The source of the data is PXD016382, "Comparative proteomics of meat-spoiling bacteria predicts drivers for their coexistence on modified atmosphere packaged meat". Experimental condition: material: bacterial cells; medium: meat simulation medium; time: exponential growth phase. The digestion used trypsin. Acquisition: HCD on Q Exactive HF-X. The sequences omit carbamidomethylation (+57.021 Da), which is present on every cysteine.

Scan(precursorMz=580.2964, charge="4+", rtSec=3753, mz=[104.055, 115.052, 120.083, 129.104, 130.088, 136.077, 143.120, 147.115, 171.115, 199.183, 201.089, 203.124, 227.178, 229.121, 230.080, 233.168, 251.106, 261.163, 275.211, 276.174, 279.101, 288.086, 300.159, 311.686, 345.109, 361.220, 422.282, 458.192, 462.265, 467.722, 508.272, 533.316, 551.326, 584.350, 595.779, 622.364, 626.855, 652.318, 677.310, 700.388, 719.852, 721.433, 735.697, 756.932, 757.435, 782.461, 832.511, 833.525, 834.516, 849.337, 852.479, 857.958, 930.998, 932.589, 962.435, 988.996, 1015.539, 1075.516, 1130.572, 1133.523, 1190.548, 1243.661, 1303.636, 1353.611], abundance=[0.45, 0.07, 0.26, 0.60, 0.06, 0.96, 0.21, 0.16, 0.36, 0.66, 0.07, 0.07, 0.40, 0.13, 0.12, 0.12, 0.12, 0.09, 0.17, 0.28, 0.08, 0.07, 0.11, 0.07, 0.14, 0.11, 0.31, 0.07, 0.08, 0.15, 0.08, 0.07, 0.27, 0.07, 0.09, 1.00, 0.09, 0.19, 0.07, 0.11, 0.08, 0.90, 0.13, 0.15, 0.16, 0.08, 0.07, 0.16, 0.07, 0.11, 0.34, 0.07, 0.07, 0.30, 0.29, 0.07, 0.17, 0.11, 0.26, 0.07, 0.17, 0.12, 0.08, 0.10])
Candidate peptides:
1. LGGDDFDNKIIDYMVAEFKK (99%)
Calculated monoisotopic mass: 2317.1300 Da | Mass error: +11.4 ppm | Bond coverage: 14 of 19 | Observed mass: 2317.156 Da | Order not shown by the fragments: G3-D5, F6-K9
Peak assignments: y1 = 147.12; y2 = 275.21; y3 = 422.28; y4 = 551.33; y5 = 622.36; y5++ = 311.69; y6 = 721.43; y6++ = 361.22; y7 = 852.48; y8 = 1015.54; y8++ = 508.27; y9 = 1130.57; y10 = 1243.66; y15++ = 931.00; y19+++ = 735.70; b2 = 171.12; b5 = 458.19; b9 = 962.44; b10 = 1075.52; b12 = 1303.64; b12++ = 652.32; y1-H2O = 129.10; y1-NH3 = 130.09; y4-H2O = 533.32; a2 = 143.12; internal GG = 115.05; internal II-CO = 199.18; internal AE = 201.09; internal II = 227.18; internal ID = 229.12; internal DN = 230.08; internal DY-CO = 251.11; internal FK = 276.17; internal DY = 279.10; internal GDD = 288.09; internal VAE = 300.16; internal GGDD = 345.11; imm. M = 104.06; imm. F = 120.08; imm. Y = 136.08